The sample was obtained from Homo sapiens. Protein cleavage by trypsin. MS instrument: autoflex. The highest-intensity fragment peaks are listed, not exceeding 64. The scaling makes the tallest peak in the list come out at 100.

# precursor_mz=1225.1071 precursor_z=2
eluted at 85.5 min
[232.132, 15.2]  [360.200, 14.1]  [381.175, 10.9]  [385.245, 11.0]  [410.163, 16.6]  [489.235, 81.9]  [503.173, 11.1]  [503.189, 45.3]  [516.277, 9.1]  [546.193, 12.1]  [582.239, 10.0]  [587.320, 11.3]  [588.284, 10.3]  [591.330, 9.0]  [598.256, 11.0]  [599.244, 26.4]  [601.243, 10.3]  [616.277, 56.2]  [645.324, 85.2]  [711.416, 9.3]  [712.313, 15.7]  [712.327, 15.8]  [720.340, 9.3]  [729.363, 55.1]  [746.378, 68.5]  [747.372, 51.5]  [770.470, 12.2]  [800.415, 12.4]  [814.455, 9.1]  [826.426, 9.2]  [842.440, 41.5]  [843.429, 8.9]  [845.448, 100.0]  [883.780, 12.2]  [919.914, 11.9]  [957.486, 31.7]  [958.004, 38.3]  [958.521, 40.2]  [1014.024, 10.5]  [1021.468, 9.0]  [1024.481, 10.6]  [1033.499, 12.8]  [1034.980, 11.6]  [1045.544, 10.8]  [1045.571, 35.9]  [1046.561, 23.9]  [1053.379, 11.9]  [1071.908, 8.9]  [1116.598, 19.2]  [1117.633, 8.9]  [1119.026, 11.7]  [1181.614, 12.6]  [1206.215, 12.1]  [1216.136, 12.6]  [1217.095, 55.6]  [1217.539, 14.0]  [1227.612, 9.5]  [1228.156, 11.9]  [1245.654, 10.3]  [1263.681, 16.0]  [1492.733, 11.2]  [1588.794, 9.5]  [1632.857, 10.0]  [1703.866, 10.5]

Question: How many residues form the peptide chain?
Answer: It has 23 residues.

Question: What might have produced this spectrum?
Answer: {"NAADMILLDDNFASIVTGVEQGR": "confident"}

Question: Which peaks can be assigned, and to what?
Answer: y3 (360.200), y4 (489.235), y6 (645.324), y7 (746.378), y8 (845.448), y9 (958.521), y10 (1045.571), y11 (1116.598), y12 (1263.681), y14 (1492.733), b5 (503.189), b6 (616.277), b7 (729.363), b8 (842.440), b9 (957.486), y12-H2O (1245.654), b6-H2O (598.256), b6-NH3 (599.244), b7-NH3 (712.327), a6 (588.284)

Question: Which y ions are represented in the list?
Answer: y3, y4, y6, y7, y8, y9, y10, y11, y12 and y14.

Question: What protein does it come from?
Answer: Potassium-transporting ATPase alpha chain 1 (ATP4A, P20648), residues 755 to 777.